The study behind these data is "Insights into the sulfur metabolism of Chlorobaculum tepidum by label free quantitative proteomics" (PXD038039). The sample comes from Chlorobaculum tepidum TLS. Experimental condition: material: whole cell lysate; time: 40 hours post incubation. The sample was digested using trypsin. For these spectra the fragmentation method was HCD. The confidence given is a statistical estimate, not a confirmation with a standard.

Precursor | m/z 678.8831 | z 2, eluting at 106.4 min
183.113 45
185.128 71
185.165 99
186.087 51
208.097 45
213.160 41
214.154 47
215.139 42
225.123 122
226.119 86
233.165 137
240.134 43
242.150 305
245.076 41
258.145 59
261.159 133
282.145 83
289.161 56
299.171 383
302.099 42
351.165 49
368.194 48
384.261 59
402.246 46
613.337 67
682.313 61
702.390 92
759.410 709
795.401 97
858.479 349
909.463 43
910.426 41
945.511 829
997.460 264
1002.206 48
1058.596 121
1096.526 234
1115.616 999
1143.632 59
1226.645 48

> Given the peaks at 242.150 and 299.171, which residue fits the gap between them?
The residue mass of glycine (G) is 57.021, which matches the gap of 57.021.

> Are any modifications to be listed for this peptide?
Modifications to report: none.

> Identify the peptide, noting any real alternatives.
LQGLSVGSNVLNR [99%]

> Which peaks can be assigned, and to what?
185.165 -> int(VL-CO) | 186.087 -> int(QG) | 213.160 -> int(VL) | 214.154 -> a2 | 225.123 -> b2-NH3 | 240.134 -> int(GLS-H2O) | 242.150 -> b2 | 258.145 -> int(GLS) | 282.145 -> b3-NH3 | 289.161 -> y2 | 299.171 -> b3 | 402.246 -> y3 | 613.337 -> y12-H2O 2+ | 702.390 -> y6 | 759.410 -> y7 | 858.479 -> y8 | 945.511 -> y9 | 1058.596 -> y10 | 1115.616 -> y11 | 1226.645 -> y12-NH3

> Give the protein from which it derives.
tRNA(Ile)-lysidine synthase (tilS, Q8KC15), residues 279 to 291.

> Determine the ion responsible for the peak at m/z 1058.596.
The m/z 1058.596 peak is y10, meaning the last 10 residues (LSVGSNVLNR), charge 1+.

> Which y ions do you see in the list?
y2, y3, y6, y7, y8, y9, y10 and y11.

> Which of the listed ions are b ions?
b2 and b3.